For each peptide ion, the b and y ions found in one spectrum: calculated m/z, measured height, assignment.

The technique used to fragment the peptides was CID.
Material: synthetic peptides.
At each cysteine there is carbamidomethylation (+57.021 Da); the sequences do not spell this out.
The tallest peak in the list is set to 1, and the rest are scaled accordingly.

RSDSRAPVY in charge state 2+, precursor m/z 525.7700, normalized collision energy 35
182.0812 0.054 y1, 244.1404 0.040 b2, 281.1496 0.007 y2,
301.6539 0.130 b5 2+, 337.1725 0.049 b6 2+, 346.6899 0.011 y6 2+,
359.1674 0.873 b3, 378.2024 0.080 y3, 385.6988 0.040 b7 2+,
404.2034 0.006 y7 2+, 435.2330 0.283 b8 2+, 446.1994 0.028 b4,
449.2395 0.062 y4, 602.3005 0.034 b5, 605.3406 0.010 y5,
673.3376 0.024 b6, 692.3726 1.000 y6, 770.3904 0.002 b7,
807.3995 0.058 y7, 869.4588 0.003 b8, 894.4316 0.103 y8

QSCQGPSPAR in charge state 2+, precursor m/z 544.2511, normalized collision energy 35
175.1190 0.190 y1, 216.0979 0.134 b2, 246.1561 0.066 y2,
264.1505 0.044 y5 2+, 292.6612 0.082 y6 2+, 343.2088 1.000 y3,
356.6905 0.082 y7 2+, 376.1285 0.122 b3, 430.2408 0.251 y4,
436.7058 0.301 y8 2+, 584.3151 0.797 y6, 658.2614 0.128 b6,
712.3737 0.133 y7, 745.2933 0.292 b7, 842.3461 0.050 b8,
872.4043 0.113 y8, 913.3832 0.164 b9, 959.4363 0.153 y9

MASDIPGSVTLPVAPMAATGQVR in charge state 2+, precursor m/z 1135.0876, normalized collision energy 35
402.2459 0.001 y3, 405.1439 0.005 b4, 459.2674 0.008 y4,
518.2279 0.024 b5, 560.3151 0.011 y5, 615.2807 0.002 b6,
631.3522 0.016 y6, 655.8661 0.001 y13 2+, 672.3021 0.004 b7,
702.3893 0.012 y7, 706.3900 0.001 y14 2+, 759.3342 0.008 b8,
799.4402 0.002 y16 2+, 827.9509 0.002 y17 2+, 833.4298 0.003 y8,
858.4026 0.047 b9, 930.4825 0.203 y9, 933.0193 0.030 y19 2+,
959.4503 0.063 b10, 1001.5197 0.132 y10, 1069.5674 0.001 y22 2+,
1072.5343 0.292 b11, 1100.5881 0.011 y11, 1169.5870 0.001 b12,
1197.6409 1.000 y12, 1268.6555 0.042 b13, 1310.7250 0.085 y13,
1339.6926 0.065 b14, 1411.7726 0.183 y14, 1436.7454 0.001 b15,
1510.8411 0.030 y15, 1567.7859 0.006 b16, 1597.8730 0.010 y16,
1638.8230 0.008 b17, 1654.8945 0.010 y17, 1709.8601 0.008 b18,
1751.9473 0.153 y18, 1810.9077 0.005 b19, 1865.0314 0.001 y19,
1867.9292 0.001 b20, 1995.9878 0.002 b21

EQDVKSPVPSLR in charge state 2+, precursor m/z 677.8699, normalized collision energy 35
258.1085 0.041 b2, 288.2030 0.013 y2, 344.1690 0.005 b6 2+,
373.1354 0.053 b3, 375.2350 0.025 y3, 378.2242 0.004 y7 2+,
442.2296 0.072 b8 2+, 442.2716 0.072 y8 2+, 472.2038 0.442 b4,
472.2878 0.442 y4, 491.8058 0.147 y9 2+, 534.2720 0.003 b10 2+,
549.3193 0.137 y10 2+, 571.3562 0.022 y5, 590.8140 0.006 b11 2+,
600.2988 0.029 b5, 613.3486 0.208 y11 2+, 687.3308 0.049 b6,
755.4410 1.000 y7, 784.3835 0.005 b7, 883.4520 0.602 b8,
883.5359 0.602 y8, 980.5048 0.004 b9, 982.6044 0.146 y9,
1067.5367 0.005 b10, 1097.6313 0.074 y10, 1180.6208 0.023 b11,
1225.6899 0.001 y11

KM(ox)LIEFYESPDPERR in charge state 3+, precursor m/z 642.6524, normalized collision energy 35
175.1190 0.001 y1, 195.1145 0.008 b3 2+, 230.6350 0.001 y3 2+,
276.1376 0.015 b2, 279.1613 0.721 y4 2+, 316.1778 0.001 b5 2+,
331.2201 0.048 y2, 336.6748 0.015 y5 2+, 385.2012 0.021 y6 2+,
389.2217 0.011 b3, 428.7172 0.487 y7 2+, 460.2627 0.006 y3,
471.2437 0.002 b7 2+, 493.2385 0.015 y8 2+, 502.3058 0.017 b4,
535.7650 0.005 b8 2+, 557.3154 0.206 y4, 574.7702 0.027 y9 2+,
631.3484 0.077 b5, 648.3044 0.051 y10 2+, 672.3423 0.005 y5,
685.3209 0.005 b11 2+, 712.8257 0.155 y11 2+, 733.8472 0.001 b12 2+,
769.3677 0.215 y12 2+, 769.3951 0.215 y6, 778.4167 0.017 b6,
798.3685 0.007 b13 2+, 825.9097 0.609 y13 2+, 856.4272 0.024 y7,
876.4191 0.045 b14 2+, 899.4274 1.000 y14 2+, 941.4801 0.015 b7,
985.4697 0.005 y8, 1070.5227 0.101 b8, 1148.5331 0.001 y9,
1157.5547 0.017 b9, 1295.6014 0.001 y10, 1369.6344 0.128 b11,
1595.7297 0.034 b13

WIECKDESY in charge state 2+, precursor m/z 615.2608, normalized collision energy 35
182.0812 0.054 y1, 269.1132 0.143 y2, 300.1707 0.229 b2,
359.1731 0.003 b5 2+, 398.1558 0.014 y3, 401.1578 0.009 y6 2+,
416.6866 0.009 b6 2+, 429.2133 0.083 b3, 465.6791 0.009 y7 2+,
481.2078 0.027 b7 2+, 513.1827 0.018 y4, 522.2211 0.022 y8 2+,
524.7239 0.124 b8 2+, 589.2439 0.068 b4, 641.2777 0.059 y5,
717.3389 0.023 b5, 801.3083 0.222 y6, 832.3658 0.032 b6,
930.3510 1.000 y7, 961.4084 0.249 b7, 1043.4351 0.056 y8,
1048.4404 0.185 b8

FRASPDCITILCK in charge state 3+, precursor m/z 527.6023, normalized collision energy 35
154.0754 0.001 y2 2+, 188.1106 0.003 b3 2+, 210.6174 0.001 y3 2+,
231.6266 0.001 b4 2+, 267.1594 0.010 y4 2+, 280.1530 0.017 b5 2+,
304.1768 0.011 b2, 307.1435 0.108 y2, 317.6833 0.165 y5 2+,
337.6665 0.036 b6 2+, 374.2253 0.086 y6 2+, 375.2139 0.015 b3,
417.6818 0.183 b7 2+, 420.2275 0.467 y3, 454.2406 0.093 y7 2+,
462.2459 0.046 b4, 474.2238 1.000 b8 2+, 511.7541 0.049 y8 2+,
524.7477 0.001 b9 2+, 533.3116 0.128 y4, 559.2987 0.014 b5,
560.2805 0.032 y9 2+, 581.2897 0.274 b10 2+, 603.7965 0.001 y10 2+,
634.3593 0.883 y5, 637.8317 0.076 b11 2+, 639.3151 0.013 y11 2+,
674.3256 0.083 b6, 717.8470 0.166 b12 2+, 747.4433 0.135 y6,
834.3563 0.125 b7, 907.4740 0.015 y7, 947.4404 0.079 b8,
1022.5009 0.001 y8, 1048.4880 0.010 b9, 1161.5721 0.001 b10,
1274.6561 0.001 b11